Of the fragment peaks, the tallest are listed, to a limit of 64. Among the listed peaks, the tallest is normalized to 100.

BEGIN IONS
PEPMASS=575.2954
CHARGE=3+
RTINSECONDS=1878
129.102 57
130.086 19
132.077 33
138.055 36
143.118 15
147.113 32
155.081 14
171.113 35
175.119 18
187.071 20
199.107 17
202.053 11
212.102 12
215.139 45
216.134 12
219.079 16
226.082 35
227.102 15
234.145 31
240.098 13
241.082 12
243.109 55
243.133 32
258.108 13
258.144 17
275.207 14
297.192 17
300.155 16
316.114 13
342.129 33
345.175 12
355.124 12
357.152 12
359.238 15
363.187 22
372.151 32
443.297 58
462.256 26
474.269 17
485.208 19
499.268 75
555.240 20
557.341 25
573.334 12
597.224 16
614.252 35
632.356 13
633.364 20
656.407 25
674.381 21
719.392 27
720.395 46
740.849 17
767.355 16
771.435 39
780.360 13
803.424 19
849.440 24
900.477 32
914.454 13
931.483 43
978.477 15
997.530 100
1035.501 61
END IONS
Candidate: NQNQELPEDVNPAKK, 90%
Elemental formula: C72H118N22O27; Calculated mass: 1722.8537 Da; Share of listed intensity explained: 45%; Bond coverage: 12 of 14; Species: Homo sapiens; Order not fixed by the main ion series: N1-Q2, P12-A13
Fragment assignments: y1 147.11, y2 275.21, y4 443.30, y5 557.34, y6 656.41, y7 771.44, y8 900.48, y9 997.53, y9++ 499.27, b2 243.11, b3 357.15, b4 485.21, b5 614.25, y1-H2O 129.10, y1-NH3 130.09, b2-NH3 226.08, b5-NH3 597.22, PAK internal 297.19, PED internal 342.13, NQE internal 372.15, PEDVN internal 555.24

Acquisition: The sample derives from Homo sapiens. Conditions of this sample: clinical group: histologically normal; time: adult; material: spinal cord; extract: basic reversed-phase peptide fractionation; method: basic reversed-phase fractionation, LTQ Orbitrap Elite; fraction: 15. Digested with trypsin. Ion dissociation was performed by HCD.